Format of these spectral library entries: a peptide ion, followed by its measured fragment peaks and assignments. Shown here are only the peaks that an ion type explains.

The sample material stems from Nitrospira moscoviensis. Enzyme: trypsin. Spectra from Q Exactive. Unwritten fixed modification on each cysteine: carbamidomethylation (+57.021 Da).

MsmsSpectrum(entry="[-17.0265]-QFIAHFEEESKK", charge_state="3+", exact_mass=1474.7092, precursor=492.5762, mzs=np.array([102.055, 110.071, 120.080, 129.102, 130.086, 147.112, 231.112, 322.183, 356.168, 362.239, 508.239, 517.247, 552.763, 553.266, 609.307, 749.355, 896.430]), intensities=np.array([297, 418, 1000, 729, 228, 268, 516, 92, 124, 89, 90, 297, 132, 170, 113, 110, 295]), label=["imm(E)", "imm(H)", "imm(F)", "y1-H2O", "y1-NH3", "y1", "a2", "IAH internal", "AHF internal", "y3", "y8-H2O++", "y8++", "y9++", "y9++ isotope", "y10++", "y6", "y7"])
Confidence in the match: very high, 99%

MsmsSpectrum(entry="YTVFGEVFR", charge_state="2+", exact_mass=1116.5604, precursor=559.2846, mzs=np.array([84.045, 102.055, 112.087, 120.080, 136.075, 158.091, 173.128, 175.118, 183.112, 187.070, 201.122, 205.096, 219.148, 237.122, 247.106, 247.143, 265.117, 286.138, 304.164, 305.159, 322.184, 334.138, 346.174, 404.226, 405.212, 421.253, 433.206, 550.296, 590.285, 607.316, 737.351, 754.384, 853.451, 954.497]), intensities=np.array([15, 16, 21, 285, 1000, 55, 194, 259, 38, 25, 72, 39, 165, 569, 644, 86, 292, 62, 17, 139, 61, 117, 149, 47, 48, 151, 83, 50, 25, 485, 35, 798, 487, 137]), label=["imm(E-H2O)", "imm(E)", "imm(R-NH3)", "imm(F)", "imm(Y)", "y1-NH3", "TV-CO internal", "y1", "TV-H2O internal", "GE internal", "TV internal", "FG internal", "VF-CO internal", "a2", "b2-H2O", "VF internal", "b2", "GEV internal", "y5++", "y2-NH3", "y2", "FGE internal", "b3-H2O", "y3-NH3", "TVFG internal", "y3", "VFGE internal", "y4", "y5-NH3", "y5", "y6-NH3", "y6", "y7", "y8"])
Confidence in the match: very high, 99%

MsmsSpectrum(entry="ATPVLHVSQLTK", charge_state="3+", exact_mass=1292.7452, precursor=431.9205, mzs=np.array([101.071, 110.071, 129.102, 130.086, 145.096, 147.112, 173.091, 248.161, 310.210, 350.216, 361.242, 374.558, 406.734, 447.267, 463.275, 561.340, 576.330, 675.399, 812.448, 925.531]), intensities=np.array([160, 801, 439, 198, 1000, 329, 622, 284, 108, 173, 100, 290, 417, 185, 208, 99, 395, 367, 182, 149]), label=["imm(Q)", "imm(H)", "y1-H2O", "y1-NH3", "a2", "y1", "b2", "y2", "PVL internal", "VLH internal", "y3", "y10+++", "y7++", "PVLH internal", "y8++", "y10++", "y5", "y6", "y7", "y8"])
Confidence in the match: very high, 99%

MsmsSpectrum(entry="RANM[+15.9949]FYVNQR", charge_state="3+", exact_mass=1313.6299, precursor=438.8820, mzs=np.array([120.080, 136.075, 175.118, 245.114, 342.186, 400.192, 417.218, 489.219, 516.287, 608.289, 636.284, 679.347]), intensities=np.array([1000, 927, 194, 176, 587, 179, 360, 634, 722, 201, 228, 333]), label=["imm(F)", "imm(Y)", "y1", "b4++", "b3", "y3-NH3", "y3", "b4", "y4", "a5", "b5", "y5"])
Confidence in the match: very high, 99%

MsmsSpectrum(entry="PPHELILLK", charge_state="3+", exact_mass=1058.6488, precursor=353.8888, mzs=np.array([84.045, 84.081, 86.097, 102.055, 110.071, 129.102, 130.086, 147.112, 260.195, 332.169, 356.215, 373.280, 433.217, 433.280, 461.211, 477.245, 486.361, 546.298, 574.294, 687.374]), intensities=np.array([32, 257, 1000, 85, 186, 238, 183, 294, 114, 35, 35, 35, 45, 32, 136, 33, 33, 39, 65, 69]), label=["imm(E-H2O)", "imm(K-NH3)", "imm(L/I)", "imm(E)", "imm(H)", "y1-H2O", "y1-NH3", "y1", "y2", "b3", "ELI internal", "y3", "a4", "y7++", "b4", "PHEL internal", "y4", "a5", "b5", "b6"])
Confidence in the match: very high, 99%

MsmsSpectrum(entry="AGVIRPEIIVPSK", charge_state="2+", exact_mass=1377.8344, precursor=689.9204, mzs=np.array([129.102, 130.086, 147.112, 157.096, 185.090, 197.129, 216.133, 227.101, 228.133, 234.143, 313.184, 331.196, 418.751, 430.263, 497.316, 723.406, 836.493, 949.578, 1020.650, 1048.644]), intensities=np.array([331, 94, 388, 68, 134, 39, 120, 30, 35, 414, 137, 1000, 50, 78, 61, 122, 338, 448, 610, 686]), label=["y1-H2O", "y1-NH3", "y1", "GV internal", "PS internal", "VP internal", "y2-H2O", "PE internal", "b3", "y2", "y3-H2O", "y3", "b8++", "y4", "b5", "b7", "b8", "b9", "a10", "b10"])
Confidence in the match: very high, 99%